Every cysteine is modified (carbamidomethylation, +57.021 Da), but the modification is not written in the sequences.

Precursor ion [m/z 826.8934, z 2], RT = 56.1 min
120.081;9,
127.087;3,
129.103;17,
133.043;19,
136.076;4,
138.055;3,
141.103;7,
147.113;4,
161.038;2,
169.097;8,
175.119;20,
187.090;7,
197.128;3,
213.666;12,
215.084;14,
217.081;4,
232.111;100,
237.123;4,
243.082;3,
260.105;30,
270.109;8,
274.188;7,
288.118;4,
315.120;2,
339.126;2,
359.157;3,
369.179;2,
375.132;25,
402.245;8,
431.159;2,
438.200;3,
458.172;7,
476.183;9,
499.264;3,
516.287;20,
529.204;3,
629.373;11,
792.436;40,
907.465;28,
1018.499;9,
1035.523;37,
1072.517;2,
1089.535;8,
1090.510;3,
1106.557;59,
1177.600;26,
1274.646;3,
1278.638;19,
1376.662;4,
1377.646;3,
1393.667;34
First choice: CVDTAAQDYINQVR
Reliability: strong
Mods: only the fixed ones; Formula: C68H109N21O25S; Theoretical neutral mass: 1651.7624 Da; Intensity explained: 82%; From protein: Chitin-binding type-2 domain-containing protein (DPMN_064731, A0A9D4CE42); Residues: 1779-1792; Species: Dreissena polymorpha; Neutral mass: 1651.772 Da; Residues whose order the peaks leave open: C1-V2
Peak identities:
- a2, 232.11
- y9, 1106.56
- y6, 792.44
- y8, 1035.52
- y12, 1393.67
- b2, 260.11
- y7, 907.47
- y10, 1177.60
- b3, 375.13
- y1, 175.12
- y4, 516.29
- y11, 1278.64
- a1, 133.04
- y5, 629.37
- y8-NH3, 1018.50
- b4, 476.18
- y3, 402.25
- y9-NH3, 1089.54
- int DTA-H2O, 270.11
- b4-H2O, 458.17
- y2, 274.19
- immonium Y, 136.08
- int DTA, 288.12
- int DT, 217.08
- b5-H2O, 529.20
- int DTAA, 359.16
- y4-NH3, 499.26

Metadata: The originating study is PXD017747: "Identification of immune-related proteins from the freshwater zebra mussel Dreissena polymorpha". The origin of the sample is Dreissena polymorpha. The peptides result from digestion with trypsin. Instrument: Q Exactive HF.